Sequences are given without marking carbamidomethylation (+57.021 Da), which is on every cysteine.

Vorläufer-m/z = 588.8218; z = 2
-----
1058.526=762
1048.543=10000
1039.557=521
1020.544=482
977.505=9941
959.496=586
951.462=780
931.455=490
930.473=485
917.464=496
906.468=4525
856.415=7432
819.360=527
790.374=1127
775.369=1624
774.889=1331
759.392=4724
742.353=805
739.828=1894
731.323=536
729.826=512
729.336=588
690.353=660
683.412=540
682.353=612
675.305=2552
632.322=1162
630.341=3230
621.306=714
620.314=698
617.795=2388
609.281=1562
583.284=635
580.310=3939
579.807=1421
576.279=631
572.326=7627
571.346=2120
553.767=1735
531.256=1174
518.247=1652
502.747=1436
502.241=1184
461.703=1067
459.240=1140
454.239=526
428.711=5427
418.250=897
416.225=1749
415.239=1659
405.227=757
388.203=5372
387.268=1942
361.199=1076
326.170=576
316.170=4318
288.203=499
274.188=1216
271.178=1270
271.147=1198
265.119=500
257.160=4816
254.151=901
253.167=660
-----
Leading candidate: KAAFEQDVLR, 0.99
Modified residues: none
Chemical formula: C52H85N15O16
Intensity explained: 33%
Backbone bonds with an ion: 6 of 9
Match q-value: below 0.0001
Precursor neutral mass: 1175.629 Da
Order taken from the database: E5-D7, L9-R10
Assignments: {"y2": 288.20, "y3": 387.27, "y6": 759.39, "y7": 906.47, "y8": 977.51, "y9": 1048.54, "b3": 271.18, "b4": 418.25, "b7": 790.37, "y8-H2O": 959.50, "b3-H2O": 253.17, "b3-NH3": 254.15, "precursor-NH3 2+": 580.31}

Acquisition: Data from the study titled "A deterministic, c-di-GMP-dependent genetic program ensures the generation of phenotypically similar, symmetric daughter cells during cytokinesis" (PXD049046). The sample originates from Myxococcus xanthus. Sample details: material: cells; treatment: biotin 100 µM and cephalexin 35 µg/ml; time: 4 h; medium: 1% CTT liquid medium; extract: streptavidin enrichment of biotinylated proteins, on-bead tryptic digest. The protein sample was treated with trypsin for digestion. Acquisition: HCD on Orbitrap Exploris 480.